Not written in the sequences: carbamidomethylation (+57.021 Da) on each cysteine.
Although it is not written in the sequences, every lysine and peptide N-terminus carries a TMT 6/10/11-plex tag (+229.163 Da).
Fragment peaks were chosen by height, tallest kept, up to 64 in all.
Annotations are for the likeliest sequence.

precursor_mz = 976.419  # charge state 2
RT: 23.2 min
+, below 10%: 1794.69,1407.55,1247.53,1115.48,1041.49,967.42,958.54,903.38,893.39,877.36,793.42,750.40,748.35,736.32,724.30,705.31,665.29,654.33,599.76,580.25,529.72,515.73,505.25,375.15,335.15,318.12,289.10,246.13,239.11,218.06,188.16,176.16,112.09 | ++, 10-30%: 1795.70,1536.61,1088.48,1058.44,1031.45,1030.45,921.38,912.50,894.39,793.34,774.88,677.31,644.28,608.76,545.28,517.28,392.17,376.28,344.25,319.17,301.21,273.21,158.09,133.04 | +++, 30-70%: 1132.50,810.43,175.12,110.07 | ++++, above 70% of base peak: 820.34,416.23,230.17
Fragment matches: [(175.12, "y1+ +R"), (335.15, "y2+ +C"), (392.17, "y3+ +G"), (505.25, "y4+ +L"), (665.29, "y5+ +C"), (736.32, "y6+ +A"), (793.34, "y7+ +G"), (894.39, "y8+ +T"), (1031.45, "y9+ +H"), (1132.50, "y10+ +T"), (1247.53, "y11+ +D"), (1407.55, "y12+ +C"), (1536.61, "y13+ +E"), (301.21, "b1+ +A"), (416.23, "b2+ +D"), (545.28, "b3+ +E"), (705.31, "b4+ +C"), (820.34, "b5+ +D"), (921.38, "b6+ +T"), (1058.44, "b7+ +H"), (529.72, "b7++"), (580.25, "b8++ +T"), (608.76, "b9++ +G"), (644.28, "b10++ +A"), (724.30, "b11++ +C"), (158.09, "y1-NH3+"), (318.12, "y2-NH3+"), (375.15, "y3-NH3+"), (877.36, "y8-NH3+"), (1115.48, "y10-NH3+"), (903.38, "b6-H2O+"), (599.76, "b9-H2O++"), (273.21, "a1+"), (517.28, "a3+"), (677.31, "a4+"), (893.39, "a6+"), (1030.45, "a7+"), (967.42, "precursor-H2O++"), (218.06, "int(GC)"), (239.11, "int(TH)"), (289.10, "int(GAC)"), (110.07, "immonium H"), (112.09, "immonium R-NH3"), (133.04, "immonium C(cam)"), (230.17, "whole tag")]
Match: ADECDTHTGACLGCR, probability 99%
Modified residues: only the fixed ones
Chemical formula: C72[13C]4H123N24[15N]O29S3
Calculated monoisotopic mass: 1950.8185 Da
Explained intensity: 78%
Bonds covered: 14 of 14
From protein: Laminin subunit beta-2 (Lamb2, Q61292)
Taxon: Mus musculus

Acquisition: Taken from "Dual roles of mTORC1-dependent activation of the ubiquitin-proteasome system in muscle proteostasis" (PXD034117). Sample origin: Mus musculus. Recorded for this sample: material: skeletal muscle. The protease used was trypsin. Data were collected on Q Exactive HF.